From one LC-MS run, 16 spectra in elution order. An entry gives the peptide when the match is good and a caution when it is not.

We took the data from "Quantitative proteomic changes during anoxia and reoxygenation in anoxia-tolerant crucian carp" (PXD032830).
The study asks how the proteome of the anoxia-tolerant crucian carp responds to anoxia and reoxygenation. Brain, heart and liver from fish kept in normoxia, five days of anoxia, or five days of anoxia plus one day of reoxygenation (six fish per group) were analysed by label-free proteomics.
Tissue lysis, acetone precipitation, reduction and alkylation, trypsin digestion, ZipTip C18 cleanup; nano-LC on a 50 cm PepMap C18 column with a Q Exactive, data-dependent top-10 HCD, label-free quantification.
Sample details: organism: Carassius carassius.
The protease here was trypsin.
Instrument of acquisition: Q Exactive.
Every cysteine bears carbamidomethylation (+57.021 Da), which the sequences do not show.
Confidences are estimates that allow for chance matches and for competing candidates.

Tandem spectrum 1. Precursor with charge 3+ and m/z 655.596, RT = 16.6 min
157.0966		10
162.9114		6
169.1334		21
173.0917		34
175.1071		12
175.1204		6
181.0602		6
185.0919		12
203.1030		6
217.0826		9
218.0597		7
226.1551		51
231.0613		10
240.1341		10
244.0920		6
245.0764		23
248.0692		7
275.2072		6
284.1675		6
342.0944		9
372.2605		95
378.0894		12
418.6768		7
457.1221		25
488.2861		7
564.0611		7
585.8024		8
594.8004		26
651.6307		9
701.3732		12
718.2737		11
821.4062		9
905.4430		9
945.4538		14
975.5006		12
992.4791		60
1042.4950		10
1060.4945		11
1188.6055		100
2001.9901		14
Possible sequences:
1. TAEDDDEDEEDDVDPKK | 90%
Fragment annotation: 372.2605 [y3], 173.0917 [b2], 945.4538 [y8], 701.3732 [y6], 275.2072 [y2]

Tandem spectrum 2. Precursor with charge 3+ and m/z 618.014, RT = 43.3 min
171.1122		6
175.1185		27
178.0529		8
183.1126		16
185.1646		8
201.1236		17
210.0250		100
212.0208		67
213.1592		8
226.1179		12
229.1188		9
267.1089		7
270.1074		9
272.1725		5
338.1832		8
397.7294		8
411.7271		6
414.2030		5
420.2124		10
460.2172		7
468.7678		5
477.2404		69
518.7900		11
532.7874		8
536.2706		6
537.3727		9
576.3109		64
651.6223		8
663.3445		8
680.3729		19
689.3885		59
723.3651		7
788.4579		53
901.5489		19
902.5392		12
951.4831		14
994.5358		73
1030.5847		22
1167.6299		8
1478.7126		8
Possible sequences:
1. LDKSQIHEIVLVGGSTR | 99%
Fragment annotation: 477.2404 [y5], 576.3109 [y6], 689.3885 [y7], 788.4579 [y8], 175.1185 [y1], 1030.5847 [y10], 901.5489 [y9], 201.1236 [a2], 951.4831 [b8], 420.2124 [y4], 229.1188 [b2], 213.1592 [internal IV], 1167.6299 [y11], 532.7874 [b9^2], 185.1646 [internal IV-CO], 460.2172 [y5-NH3], 267.1089 [internal HE], 411.7271 [b7^2]

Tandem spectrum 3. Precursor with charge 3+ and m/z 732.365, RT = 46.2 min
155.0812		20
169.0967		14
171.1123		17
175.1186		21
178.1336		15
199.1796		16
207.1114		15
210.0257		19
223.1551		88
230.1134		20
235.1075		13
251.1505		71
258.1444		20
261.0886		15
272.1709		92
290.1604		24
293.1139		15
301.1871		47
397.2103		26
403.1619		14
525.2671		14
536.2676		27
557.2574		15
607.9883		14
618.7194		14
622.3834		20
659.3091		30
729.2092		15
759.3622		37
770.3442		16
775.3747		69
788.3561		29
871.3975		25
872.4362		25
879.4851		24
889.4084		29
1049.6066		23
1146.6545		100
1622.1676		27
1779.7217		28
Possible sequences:
1. HITSYGETCPGLEQYAIKK | 90%
Fragment annotation: 1146.6545 [y10], 223.1551 [a2], 251.1505 [b2], 659.3091 [b6], 889.4084 [b8], 788.3561 [b7], 397.2103 [internal PGLE], 871.3975 [b8-H2O], 879.4851 [y7], 1049.6066 [y9], 622.3834 [y5], 770.3442 [b7-H2O], 525.2671 [internal PGLEQ]

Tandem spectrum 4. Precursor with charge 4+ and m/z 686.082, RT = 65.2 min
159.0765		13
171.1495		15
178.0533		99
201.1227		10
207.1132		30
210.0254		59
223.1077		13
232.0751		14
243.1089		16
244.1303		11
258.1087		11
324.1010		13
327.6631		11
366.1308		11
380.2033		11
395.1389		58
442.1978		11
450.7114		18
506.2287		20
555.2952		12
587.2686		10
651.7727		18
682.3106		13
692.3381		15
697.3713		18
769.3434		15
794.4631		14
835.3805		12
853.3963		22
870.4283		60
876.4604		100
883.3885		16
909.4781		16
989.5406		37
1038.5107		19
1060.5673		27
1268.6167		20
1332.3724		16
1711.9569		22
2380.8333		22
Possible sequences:
1. KDHSDVSNQLYACYAIGKDVQAMK | 90%
Fragment annotation: 876.4604 [y8], 395.1389 [internal YAC], 989.5406 [y9], 1060.5673 [y10], 506.2287 [b9^2], 883.3885 [b8], 692.3381 [y12^2], 769.3434 [b7], 682.3106 [b6], 442.1978 [b8^2], 244.1303 [b2]

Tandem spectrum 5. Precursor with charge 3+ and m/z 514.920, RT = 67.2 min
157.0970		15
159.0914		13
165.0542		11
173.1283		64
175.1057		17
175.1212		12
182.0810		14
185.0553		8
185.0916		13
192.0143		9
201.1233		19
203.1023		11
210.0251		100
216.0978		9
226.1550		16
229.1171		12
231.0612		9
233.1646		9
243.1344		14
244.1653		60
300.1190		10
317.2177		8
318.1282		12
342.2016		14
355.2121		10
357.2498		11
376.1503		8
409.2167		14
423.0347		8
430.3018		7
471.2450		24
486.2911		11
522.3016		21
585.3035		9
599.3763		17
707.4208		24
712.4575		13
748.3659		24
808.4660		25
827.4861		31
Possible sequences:
1. LFDDDETGKISFR | 90%
Fragment annotation: 808.4660 [y7], 707.4208 [y6], 522.3016 [y4], 409.2167 [y3], 175.1212 [y1], 233.1646 [a2]

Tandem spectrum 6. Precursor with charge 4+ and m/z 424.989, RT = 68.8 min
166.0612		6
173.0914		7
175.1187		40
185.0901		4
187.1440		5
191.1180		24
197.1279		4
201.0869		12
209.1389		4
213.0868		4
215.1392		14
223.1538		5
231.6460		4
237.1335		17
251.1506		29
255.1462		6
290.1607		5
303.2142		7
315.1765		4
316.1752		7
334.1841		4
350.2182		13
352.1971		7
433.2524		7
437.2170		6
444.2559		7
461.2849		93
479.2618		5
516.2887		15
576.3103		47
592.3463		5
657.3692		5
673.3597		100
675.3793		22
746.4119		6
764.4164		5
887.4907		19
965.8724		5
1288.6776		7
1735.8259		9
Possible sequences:
1. FAEIVHLTLPDGTKR | 90%
Fragment annotation: 673.3597 [y6], 461.2849 [y4], 576.3103 [y5], 175.1187 [y1], 251.1506 [internal HL], 191.1180 [a2], 887.4907 [y8], 237.1335 [internal VH], 215.1392 [internal LT], 350.2182 [internal IVH], 201.0869 [internal AE], 303.2142 [y2], 444.2559 [y8^2], 352.1971 [internal HLT], 173.0914 [internal AE-CO], 479.2618 [internal EIVH], 223.1538 [internal HL-CO], 187.1440 [internal LT-CO], 197.1279 [internal LT-H2O], 185.0901 [internal PD-CO], 209.1389 [internal VH-CO], 213.0868 [internal PD]

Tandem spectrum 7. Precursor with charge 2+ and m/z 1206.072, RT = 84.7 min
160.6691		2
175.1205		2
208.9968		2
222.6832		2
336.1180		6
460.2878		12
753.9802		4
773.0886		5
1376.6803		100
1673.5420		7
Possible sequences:
1. YGDLTEDQLPSCESLKDTIAR | 60%
Fragment annotation: 1376.6803 [y12], 460.2878 [y4], 336.1180 [b3], 175.1205 [y1]

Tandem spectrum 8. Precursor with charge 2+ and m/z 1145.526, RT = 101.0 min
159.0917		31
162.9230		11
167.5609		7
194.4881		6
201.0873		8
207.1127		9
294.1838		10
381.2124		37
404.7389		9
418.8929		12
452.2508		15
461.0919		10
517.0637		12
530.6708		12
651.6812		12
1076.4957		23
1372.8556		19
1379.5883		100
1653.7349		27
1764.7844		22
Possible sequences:
1. EAYNLVRDDTSDICWASFK | 90%
Fragment annotation: 1379.5883 [b12], 381.2124 [y3], 159.0917 [immonium W], 1076.4957 [b9], 452.2508 [y4], 294.1838 [y2], 201.0873 [b2]

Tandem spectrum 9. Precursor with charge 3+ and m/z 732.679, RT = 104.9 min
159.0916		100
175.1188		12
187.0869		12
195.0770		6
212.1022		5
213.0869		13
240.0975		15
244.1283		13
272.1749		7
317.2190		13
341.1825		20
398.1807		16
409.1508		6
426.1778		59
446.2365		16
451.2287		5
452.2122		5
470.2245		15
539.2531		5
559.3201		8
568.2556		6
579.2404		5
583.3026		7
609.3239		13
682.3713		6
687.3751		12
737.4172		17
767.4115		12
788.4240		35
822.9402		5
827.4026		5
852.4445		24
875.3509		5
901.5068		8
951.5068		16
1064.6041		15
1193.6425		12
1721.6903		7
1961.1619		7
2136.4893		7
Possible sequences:
1. VAHMEFCYQELTQLAAER | 90%
Fragment annotation: 788.4240 [y7], 446.2365 [y4], 687.3751 [y6], 175.1188 [y1], 901.5068 [y8], 559.3201 [y5], 568.2556 [b5], 875.3509 [b7]

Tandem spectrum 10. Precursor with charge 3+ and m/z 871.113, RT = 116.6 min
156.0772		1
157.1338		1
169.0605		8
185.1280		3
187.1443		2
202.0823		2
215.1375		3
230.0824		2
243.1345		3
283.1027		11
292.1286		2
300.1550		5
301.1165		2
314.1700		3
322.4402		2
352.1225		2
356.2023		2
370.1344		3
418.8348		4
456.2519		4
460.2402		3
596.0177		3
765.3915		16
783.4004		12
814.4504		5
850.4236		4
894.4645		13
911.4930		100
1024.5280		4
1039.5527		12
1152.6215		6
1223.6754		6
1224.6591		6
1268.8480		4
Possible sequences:
1. EGNSSGTTLLEALDAIQPPTRPTDK | 90%
Fragment annotation: 911.4930 [y8], 894.4645 [y8-NH3], 1039.5527 [y9], 283.1027 [b3-H2O], 169.0605 [b2-H2O], 1223.6754 [y11], 814.4504 [y7], 300.1550 [internal ALD], 456.2519 [y8^2], 243.1345 [internal LE], 215.1375 [internal TL], 370.1344 [b4-H2O], 460.2402 [y4], 314.1700 [internal LEA], 185.1280 [internal AL], 301.1165 [b3], 187.1443 [internal TL-CO], 202.0823 [internal NS], 157.1338 [internal AL-CO]

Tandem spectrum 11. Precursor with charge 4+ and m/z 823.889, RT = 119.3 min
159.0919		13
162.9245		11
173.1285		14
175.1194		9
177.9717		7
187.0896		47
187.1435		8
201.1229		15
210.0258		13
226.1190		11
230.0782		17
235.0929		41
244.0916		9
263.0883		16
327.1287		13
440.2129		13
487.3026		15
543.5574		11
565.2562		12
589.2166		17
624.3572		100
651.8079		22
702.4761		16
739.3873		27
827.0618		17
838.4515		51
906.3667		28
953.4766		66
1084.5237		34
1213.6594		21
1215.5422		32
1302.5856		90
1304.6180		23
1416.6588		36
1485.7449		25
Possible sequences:
1. MMVDKDGEVTVTNDGATILSMMDVDHQIAR | 90%
Fragment annotation: 624.3572 [y5], 1302.5856 [y11], 953.4766 [y8], 838.4515 [y7], 235.0929 [a2], 1084.5237 [y9], 1215.5422 [y10], 906.3667 [b8], 739.3873 [y6], 651.8079 [y11^2], 230.0782 [internal ND], 263.0883 [b2], 487.3026 [y4], 201.1229 [internal VT], 173.1285 [internal VT-CO], 175.1194 [y1], 244.0916 [internal DGA]

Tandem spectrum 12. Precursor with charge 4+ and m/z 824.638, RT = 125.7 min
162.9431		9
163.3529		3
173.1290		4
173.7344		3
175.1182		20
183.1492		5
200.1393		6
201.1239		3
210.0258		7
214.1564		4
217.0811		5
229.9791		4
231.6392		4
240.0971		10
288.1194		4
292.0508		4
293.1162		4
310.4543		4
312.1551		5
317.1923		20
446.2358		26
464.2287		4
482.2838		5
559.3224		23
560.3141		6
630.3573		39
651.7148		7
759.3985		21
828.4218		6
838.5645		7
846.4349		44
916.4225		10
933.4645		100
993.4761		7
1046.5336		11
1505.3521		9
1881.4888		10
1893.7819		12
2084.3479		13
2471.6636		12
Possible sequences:
1. AKVDEFPLCAHMVSDEYEQLSSEALEAAR | 90%
Fragment annotation: 933.4645 [y9], 846.4349 [y8], 630.3573 [y6], 446.2358 [y4], 559.3224 [y5], 759.3985 [y7], 175.1182 [y1], 317.1923 [y3], 828.4218 [y8-H2O], 200.1393 [b2], 217.0811 [internal SE], 288.1194 [internal SEA], 173.1290 [internal LS-CO], 201.1239 [internal LS]

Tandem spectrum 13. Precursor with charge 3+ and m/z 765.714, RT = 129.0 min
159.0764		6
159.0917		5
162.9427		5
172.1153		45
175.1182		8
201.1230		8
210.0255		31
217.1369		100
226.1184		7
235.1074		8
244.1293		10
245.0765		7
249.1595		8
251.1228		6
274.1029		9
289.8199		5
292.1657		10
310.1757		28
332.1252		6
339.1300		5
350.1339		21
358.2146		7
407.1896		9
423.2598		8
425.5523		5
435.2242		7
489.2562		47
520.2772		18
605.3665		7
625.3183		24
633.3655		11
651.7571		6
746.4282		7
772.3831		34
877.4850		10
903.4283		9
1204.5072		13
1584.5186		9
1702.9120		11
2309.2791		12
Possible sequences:
1. MIIYKDIITGDEMFSDIYK | 90%
Fragment annotation: 217.1369 [a2], 772.3831 [y6], 310.1757 [y2], 625.3183 [y5], 350.1339 [internal FSD], 520.2772 [y4-H2O], 1204.5072 [y10], 244.1293 [internal KD], 292.1657 [y2-H2O], 877.4850 [b7], 903.4283 [y7], 407.1896 [internal YKD], 274.1029 [internal TGD], 235.1074 [internal FS], 423.2598 [y3], 245.0765 [internal DE], 358.2146 [b3], 159.0764 [internal TG], 332.1252 [internal FSD-H2O]

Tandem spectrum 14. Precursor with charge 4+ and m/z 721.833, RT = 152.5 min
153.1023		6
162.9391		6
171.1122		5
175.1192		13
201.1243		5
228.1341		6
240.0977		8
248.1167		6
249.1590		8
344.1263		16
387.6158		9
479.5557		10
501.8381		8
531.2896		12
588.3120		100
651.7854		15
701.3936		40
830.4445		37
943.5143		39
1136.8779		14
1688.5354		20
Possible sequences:
1. EQPMDEEMKEAFQNAYLELGGLGER | 90%
Fragment annotation: 588.3120 [y6], 701.3936 [y7], 943.5143 [y9], 830.4445 [y8], 344.1263 [internal PMD], 175.1192 [y1], 531.2896 [y5], 240.0977 [b2-H2O], 228.1341 [internal LGG], 171.1122 [internal LG]

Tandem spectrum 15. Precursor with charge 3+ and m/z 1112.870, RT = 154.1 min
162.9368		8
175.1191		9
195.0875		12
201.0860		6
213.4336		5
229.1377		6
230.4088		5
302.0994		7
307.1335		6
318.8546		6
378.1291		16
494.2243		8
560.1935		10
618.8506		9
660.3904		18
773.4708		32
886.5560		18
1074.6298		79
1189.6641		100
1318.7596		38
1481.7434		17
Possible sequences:
1. EAFDDAIGHLDNLNEDSYKDSTLIMQLLR | 90%
Fragment annotation: 1189.6641 [y10], 1074.6298 [y9], 773.4708 [y6], 886.5560 [y7], 660.3904 [y5], 378.1291 [internal FDD], 195.0875 [internal GH], 560.1935 [b5-H2O], 175.1191 [y1], 494.2243 [internal DSYK], 302.0994 [internal DDA], 201.0860 [b2]

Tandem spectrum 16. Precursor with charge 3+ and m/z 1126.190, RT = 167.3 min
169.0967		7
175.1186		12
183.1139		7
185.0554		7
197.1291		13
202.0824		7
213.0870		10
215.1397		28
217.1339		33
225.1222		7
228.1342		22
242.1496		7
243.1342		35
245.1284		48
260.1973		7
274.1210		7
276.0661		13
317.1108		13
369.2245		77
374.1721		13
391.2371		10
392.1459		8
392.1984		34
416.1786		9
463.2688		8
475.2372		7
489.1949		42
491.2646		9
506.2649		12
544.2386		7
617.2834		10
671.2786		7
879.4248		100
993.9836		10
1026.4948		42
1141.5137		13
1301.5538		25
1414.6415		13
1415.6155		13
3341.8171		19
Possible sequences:
1. ELLTDNEEPFFVLNSDVICDFPFEDMLK | 90%
Fragment annotation: 879.4248 [y7], 489.1949 [internal PFED], 1026.4948 [y8], 243.1342 [b2], 392.1984 [internal PFF], 215.1397 [a2], 1301.5538 [y10], 1414.6415 [y11], 317.1108 [internal NSD], 374.1721 [internal EPF], 1141.5137 [y9], 506.2649 [y4], 391.2371 [y3], 491.2646 [internal PFFV], 416.1786 [internal NSDV], 392.1459 [internal FED], 225.1222 [b2-H2O], 260.1973 [y2]